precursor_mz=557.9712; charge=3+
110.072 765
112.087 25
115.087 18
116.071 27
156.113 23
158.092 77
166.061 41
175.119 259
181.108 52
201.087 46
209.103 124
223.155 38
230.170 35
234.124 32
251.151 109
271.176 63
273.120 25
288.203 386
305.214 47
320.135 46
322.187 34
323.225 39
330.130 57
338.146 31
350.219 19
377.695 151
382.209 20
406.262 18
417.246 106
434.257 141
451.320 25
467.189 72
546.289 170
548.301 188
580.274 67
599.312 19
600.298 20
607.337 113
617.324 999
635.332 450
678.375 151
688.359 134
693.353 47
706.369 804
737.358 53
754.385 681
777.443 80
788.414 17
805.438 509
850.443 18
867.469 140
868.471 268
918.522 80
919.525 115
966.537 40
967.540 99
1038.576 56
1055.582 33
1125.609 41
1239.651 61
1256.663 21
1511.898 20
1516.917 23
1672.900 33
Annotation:
- 175.119: y1 +R
- 288.203: y2 +L
- 417.246: y3 +E
- 546.289: y4 +E
- 617.324: y5 +A
- 754.385: y6 +H
- 377.695: y6^2
- 867.469: y7 +L
- 966.537: y8 +V
- 434.257: b1 +[TMTpro]-E
- 548.301: b2 +N
- 635.332: b3 +S
- 706.369: b4 +A
- 805.438: b5 +V
- 918.522: b6 +L
- 1055.582: b7 +H
- 158.092: y1-NH3
- 271.176: y2-NH3
- 599.312: y5-H2O
- 600.298: y5-NH3
- 737.358: y6-NH3
- 850.443: y7-NH3
- 688.359: b4-H2O
- 788.414: b5-NH3
- 406.262: a1
- 607.337: a3
- 678.375: a4
- 777.443: a5
- 181.108: int(HA-CO)
- 201.087: int(AE)
- 209.103: int(HA)
- 223.155: int(LH-CO)
- 251.151: int(LH)
- 273.120: int(NSA)
- 320.135: int(HAE-H2O)
- 322.187: int(LHA)
- 330.130: int(AEE)
- 338.146: int(HAE)
- 350.219: int(VLH)
- 467.189: int(HAEE)
- 110.072: imm(H)
- 112.087: imm(R-NH3)
- 305.214: intact tag
What it could be:
- [TMTpro]-ENSAVLHAEELR (0.99)
Modifications: a TMTpro tag on the N-terminus; Formula: C65[13C]7H119N19[15N]2O24; Calculated monoisotopic mass: 1670.8912 Da; Precursor mass error: +0.3 ppm; Bonds covered: 11 of 11; Species: Python bivittatus; Neutral mass: 1670.892 Da

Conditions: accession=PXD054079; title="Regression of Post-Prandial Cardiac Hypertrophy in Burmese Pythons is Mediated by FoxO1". Biological source: Python bivittatus. Experimental condition: material: heart ventricle tissue; mixed: pooled feeding timepoints (TMT multiplex). The proteins were cleaved with trypsin. The peptides were measured on Q Exactive HF-X. These are deconvoluted peaks, so an ion of higher charge, the precursor included, can appear at its 1+ m/z.